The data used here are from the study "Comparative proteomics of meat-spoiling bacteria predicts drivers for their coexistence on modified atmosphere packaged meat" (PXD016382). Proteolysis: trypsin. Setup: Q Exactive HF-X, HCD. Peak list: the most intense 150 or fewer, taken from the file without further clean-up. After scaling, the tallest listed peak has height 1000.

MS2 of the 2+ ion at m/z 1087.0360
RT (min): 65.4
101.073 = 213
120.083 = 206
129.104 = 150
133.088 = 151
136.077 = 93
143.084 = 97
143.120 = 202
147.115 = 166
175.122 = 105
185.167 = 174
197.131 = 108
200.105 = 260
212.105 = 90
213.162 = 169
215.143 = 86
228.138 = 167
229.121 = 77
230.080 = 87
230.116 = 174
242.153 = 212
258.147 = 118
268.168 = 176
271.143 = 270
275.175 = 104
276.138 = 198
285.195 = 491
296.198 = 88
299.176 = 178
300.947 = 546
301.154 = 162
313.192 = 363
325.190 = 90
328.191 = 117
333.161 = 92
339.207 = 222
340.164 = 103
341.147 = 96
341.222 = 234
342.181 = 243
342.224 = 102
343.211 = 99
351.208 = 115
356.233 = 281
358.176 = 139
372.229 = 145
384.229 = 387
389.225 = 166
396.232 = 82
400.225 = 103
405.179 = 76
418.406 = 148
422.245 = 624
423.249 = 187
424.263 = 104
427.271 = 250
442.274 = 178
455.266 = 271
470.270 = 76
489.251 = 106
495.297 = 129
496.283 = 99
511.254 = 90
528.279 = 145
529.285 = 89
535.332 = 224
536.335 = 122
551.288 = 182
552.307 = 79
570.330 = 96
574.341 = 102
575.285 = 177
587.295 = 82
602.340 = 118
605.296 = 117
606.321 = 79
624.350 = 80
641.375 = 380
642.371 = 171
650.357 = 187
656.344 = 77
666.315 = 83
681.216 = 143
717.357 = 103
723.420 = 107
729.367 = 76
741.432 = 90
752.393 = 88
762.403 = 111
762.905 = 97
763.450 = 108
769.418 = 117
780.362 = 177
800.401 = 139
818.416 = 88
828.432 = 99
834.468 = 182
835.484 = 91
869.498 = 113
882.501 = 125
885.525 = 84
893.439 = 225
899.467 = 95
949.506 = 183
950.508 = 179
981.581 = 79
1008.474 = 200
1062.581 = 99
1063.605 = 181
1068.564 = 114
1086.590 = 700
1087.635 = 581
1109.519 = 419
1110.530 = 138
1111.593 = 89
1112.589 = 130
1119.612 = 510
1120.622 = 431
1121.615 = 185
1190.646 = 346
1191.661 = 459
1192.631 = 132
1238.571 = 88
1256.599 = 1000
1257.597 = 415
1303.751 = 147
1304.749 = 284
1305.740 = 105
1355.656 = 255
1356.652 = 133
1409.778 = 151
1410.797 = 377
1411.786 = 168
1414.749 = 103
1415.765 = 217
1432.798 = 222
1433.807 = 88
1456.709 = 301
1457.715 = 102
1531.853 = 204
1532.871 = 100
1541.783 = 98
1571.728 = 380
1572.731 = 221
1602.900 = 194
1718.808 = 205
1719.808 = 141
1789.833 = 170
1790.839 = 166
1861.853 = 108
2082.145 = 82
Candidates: {"AAGIAAFDTVFTDLNDEAGFK": "near certain, 99%"}
PTMs: none
Formula: C98H145N23O33
Calculated monoisotopic mass: 2172.0375 Da
Precursor mass error: +9.2 ppm
Annotation: 120.083 [imm. F]; 129.104 [y1-18]; 143.084 [b2]; 147.115 [y1]; 200.105 [b3]; 242.153 [int AGI]; 276.138 [int AGF]; 285.195 [a4]; 313.192 [b4]; 351.208 [y3]; 356.233 [a5]; 384.229 [b5]; 405.179 [int AAFD]; 422.245 [y4]; 423.249 [y4 13C]; 427.271 [a6]; 455.266 [b6]; 551.288 [y5]; 574.341 [a7]; 602.340 [b7]; 666.315 [y6]; 717.357 [b8]; 780.362 [y7]; 800.401 [b9-18]; 818.416 [b9]; 893.439 [y8]; 899.467 [b10-18]; 1008.474 [y9]; 1109.519 [y10]; 1110.530 [y10 13C]; 1238.571 [y11-18]; 1256.599 [y11]; 1257.597 [y11 13C]; 1355.656 [y12]; 1356.652 [y12 13C]; 1456.709 [y13]; 1457.715 [y13 13C]; 1571.728 [y14]; 1572.731 [y14 13C]; 1718.808 [y15]; 1719.808 [y15 13C]; 1789.833 [y16]; 1790.839 [y16 13C]; 1861.853 [b19-18]